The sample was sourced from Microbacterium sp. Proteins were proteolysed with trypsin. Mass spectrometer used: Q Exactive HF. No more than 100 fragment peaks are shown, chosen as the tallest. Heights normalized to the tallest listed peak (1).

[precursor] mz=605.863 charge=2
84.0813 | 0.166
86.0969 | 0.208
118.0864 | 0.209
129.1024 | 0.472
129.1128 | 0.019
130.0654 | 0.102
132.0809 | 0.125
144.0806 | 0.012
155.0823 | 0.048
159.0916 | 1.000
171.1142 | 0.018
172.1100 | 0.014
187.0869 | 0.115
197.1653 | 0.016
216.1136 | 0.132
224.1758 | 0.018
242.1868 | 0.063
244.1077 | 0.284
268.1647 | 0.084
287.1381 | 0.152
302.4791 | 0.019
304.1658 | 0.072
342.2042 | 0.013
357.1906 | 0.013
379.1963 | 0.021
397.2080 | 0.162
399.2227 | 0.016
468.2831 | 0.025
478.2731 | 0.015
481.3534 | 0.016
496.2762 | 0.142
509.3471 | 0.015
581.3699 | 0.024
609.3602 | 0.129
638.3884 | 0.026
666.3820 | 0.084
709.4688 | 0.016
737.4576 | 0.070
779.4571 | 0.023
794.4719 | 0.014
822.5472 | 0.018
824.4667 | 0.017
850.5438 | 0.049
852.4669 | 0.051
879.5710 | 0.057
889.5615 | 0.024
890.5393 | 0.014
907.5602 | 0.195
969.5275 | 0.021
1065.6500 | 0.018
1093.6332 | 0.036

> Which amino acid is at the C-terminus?
The residue is valine (V).

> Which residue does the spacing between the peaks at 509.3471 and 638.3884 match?
Spacing 129.0413 -> glutamate (E), residue mass 129.0426.

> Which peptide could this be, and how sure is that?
{"KLPGLEVLGWV": "99%"}

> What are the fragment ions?
159.09 W immonium, 244.11 internal GW, 118.09 y1, 86.10 L/I immonium, 907.56 b9, 84.08 K-NH3 immonium, 397.21 internal PGLE, 496.28 internal PGLEV, 216.11 internal GW-CO, 609.36 internal PGLEVL, 268.16 internal LPG, 304.17 y2, 737.46 b7, 242.19 b2, 879.57 a9, 850.54 b8, 155.08 internal PG, 1093.63 b10, 638.39 b6, 889.56 b9-H2O, 1065.65 a10, 171.11 internal GL, 224.18 b2-H2O, 822.55 a8, 399.22 internal GLEV, 481.35 a5, 509.35 b5, 890.54 b9-NH3, 357.19 internal LGW, 342.20 internal LEV

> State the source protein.
Phosphoglycerate kinase (pgk, A0A2T7WLM4, Microbacterium testaceum), residues 394 to 404.

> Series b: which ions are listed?
b2, b5, b6, b7, b8, b9 and b10.